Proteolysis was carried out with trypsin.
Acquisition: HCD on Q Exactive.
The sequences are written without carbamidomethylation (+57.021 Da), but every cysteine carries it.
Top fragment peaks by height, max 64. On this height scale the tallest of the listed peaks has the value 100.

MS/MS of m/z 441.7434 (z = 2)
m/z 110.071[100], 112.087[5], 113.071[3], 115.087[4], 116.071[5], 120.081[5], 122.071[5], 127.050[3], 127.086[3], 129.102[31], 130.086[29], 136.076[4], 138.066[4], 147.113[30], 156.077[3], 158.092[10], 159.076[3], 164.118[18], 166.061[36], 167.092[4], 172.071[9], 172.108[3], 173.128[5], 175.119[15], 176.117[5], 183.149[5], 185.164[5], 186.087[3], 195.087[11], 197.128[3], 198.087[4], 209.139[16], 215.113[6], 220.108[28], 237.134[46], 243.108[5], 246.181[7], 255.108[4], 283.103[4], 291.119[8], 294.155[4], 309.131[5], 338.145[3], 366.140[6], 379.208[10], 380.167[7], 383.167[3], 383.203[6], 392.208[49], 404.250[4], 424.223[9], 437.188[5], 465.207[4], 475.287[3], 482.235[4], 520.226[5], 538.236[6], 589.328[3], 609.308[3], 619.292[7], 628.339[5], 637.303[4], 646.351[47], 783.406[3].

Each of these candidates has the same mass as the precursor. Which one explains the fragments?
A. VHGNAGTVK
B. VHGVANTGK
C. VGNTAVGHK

A
b and y ions matched to peaks: 11 for A, 7 for B and 3 for C.

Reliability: firm
Ion assignments:
110.071  imm(H)
129.102  y_1-H2O+
130.086  y_1-NH3+
147.113  y_1+
158.092  NA-CO internal
159.076  GT internal
167.092  HG-CO internal
172.071  GN internal
186.087  NA internal
195.087  HG internal
209.139  a_2+
237.134  b_2+
243.108  GNA internal
246.181  y_2+
294.155  b_3+
309.131  HGN internal
380.167  HGNA internal
383.203  y_8-H2O++
392.208  y_8++
404.250  y_4+
475.287  y_5+
589.328  y_6+
609.308  a_7+
619.292  b_7-H2O+
628.339  y_7-H2O+
637.303  b_7+
646.351  y_7+
783.406  y_8+